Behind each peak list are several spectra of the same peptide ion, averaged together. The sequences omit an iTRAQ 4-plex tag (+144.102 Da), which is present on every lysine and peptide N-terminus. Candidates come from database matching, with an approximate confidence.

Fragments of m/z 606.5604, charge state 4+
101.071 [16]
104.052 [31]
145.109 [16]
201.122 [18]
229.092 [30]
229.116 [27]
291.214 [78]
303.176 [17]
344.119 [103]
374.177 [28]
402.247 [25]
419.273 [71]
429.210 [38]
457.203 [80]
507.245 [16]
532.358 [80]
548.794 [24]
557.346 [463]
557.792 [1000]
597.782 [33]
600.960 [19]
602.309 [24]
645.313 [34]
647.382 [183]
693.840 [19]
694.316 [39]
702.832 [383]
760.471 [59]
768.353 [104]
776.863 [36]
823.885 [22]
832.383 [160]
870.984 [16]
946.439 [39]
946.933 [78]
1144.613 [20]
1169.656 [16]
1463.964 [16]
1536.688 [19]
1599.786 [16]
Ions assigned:
ion	m/z
y1	291.214
y2	419.273
y3	532.358
y4	647.382
y5	760.471
y15++	946.933
b9++	645.313
b10++	702.832
b11++	768.353
b12++	832.383
b14++	946.439
y2-NH3	402.247
b10-NH3++	694.316
p-NH3++++	602.309
internal-ID-CO	201.122
internal-NN	229.092
internal-ID	229.116
Q immonium	101.071
M immonium	104.052
whole tag	145.109
Peptide candidates:
  NKNDDVNNSDMQIDLQK: 99%
Modified residues: only the fixed ones
Molecular formula: C91[13C]9H167N28[15N]3O36S
Matched intensity: 43%
Bonds covered: 9 of 16
Residues the ladder does not order: N1-K2, N3-S9

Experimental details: Biological source: Plasmodium falciparum. The peptide ions were fragmented by HCD.